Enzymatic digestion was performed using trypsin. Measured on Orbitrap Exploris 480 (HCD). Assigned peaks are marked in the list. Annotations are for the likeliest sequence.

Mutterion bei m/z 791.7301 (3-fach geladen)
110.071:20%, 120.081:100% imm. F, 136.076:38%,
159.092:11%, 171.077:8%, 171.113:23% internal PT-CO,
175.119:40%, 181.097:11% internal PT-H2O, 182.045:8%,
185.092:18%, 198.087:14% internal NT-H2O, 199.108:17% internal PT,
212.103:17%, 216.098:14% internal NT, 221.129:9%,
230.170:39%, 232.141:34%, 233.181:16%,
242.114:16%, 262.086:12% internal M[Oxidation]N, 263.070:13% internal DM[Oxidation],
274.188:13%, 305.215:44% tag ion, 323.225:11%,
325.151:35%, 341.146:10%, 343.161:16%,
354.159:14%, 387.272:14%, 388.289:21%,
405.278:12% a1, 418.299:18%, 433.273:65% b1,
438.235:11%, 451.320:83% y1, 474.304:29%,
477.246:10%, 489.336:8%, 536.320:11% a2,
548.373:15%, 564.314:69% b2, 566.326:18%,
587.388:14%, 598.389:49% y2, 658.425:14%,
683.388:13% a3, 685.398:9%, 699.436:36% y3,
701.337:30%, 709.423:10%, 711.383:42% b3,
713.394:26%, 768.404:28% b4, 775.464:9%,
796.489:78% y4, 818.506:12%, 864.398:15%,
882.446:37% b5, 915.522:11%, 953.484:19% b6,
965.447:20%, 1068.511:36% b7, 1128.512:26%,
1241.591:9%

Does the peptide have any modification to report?
Yes, this peptide carries a TMTpro tag on the N-terminus, oxidation on M8 and a TMTpro tag on K15.

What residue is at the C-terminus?
Lysine [K].

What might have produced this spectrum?
1) [TMTpro]-QMFGNADM[Oxidation]NTFPTFK[TMTpro] | 0.99

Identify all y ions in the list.
y1, y2, y3 and y4.

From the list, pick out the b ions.
b1, b2, b3, b4, b5, b6 and b7.

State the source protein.
ATP synthase peripheral stalk subunit F6, mitochondrial (ATP5PF, P18859), residues 80 to 94.

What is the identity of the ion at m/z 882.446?
m/z 882.446: b5, the first 5 residues (QMFGN), charge 1+.